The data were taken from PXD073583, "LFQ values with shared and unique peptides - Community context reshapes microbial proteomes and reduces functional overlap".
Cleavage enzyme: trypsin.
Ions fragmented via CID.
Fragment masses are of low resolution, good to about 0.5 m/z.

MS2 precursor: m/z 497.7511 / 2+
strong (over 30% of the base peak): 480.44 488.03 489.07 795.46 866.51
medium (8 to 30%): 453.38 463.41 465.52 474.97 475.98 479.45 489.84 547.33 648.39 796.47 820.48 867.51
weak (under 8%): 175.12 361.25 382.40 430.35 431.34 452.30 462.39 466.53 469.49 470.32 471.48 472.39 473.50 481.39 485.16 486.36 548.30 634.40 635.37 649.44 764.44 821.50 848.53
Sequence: KAFTGEADR
Certainty: very high, 99%
Mods: none | Molecular formula: C42H67N13O15 | Monoisotopic mass: 993.4880 Da | Mass error: -0.3 ppm | Share of listed intensity explained: 53% | Backbone bonds with an ion: 6 of 8 | Source protein: Endoglucanase (SAMN02745229_00776, A0A1M5UXA3)
Fragment matches:
- y1, 175.12
- y3, 361.25
- b4-H2O, 430.35
- precursor-H2O++, 489.07
- y5, 547.33
- y5 isotope, 548.30
- b6, 634.40
- y6, 648.39
- y6 isotope, 649.44
- y7, 795.46
- y7 isotope, 796.47
- b8, 820.48
- b8 isotope, 821.50
- y8-H2O, 848.53
- y8, 866.51
- y8 isotope, 867.51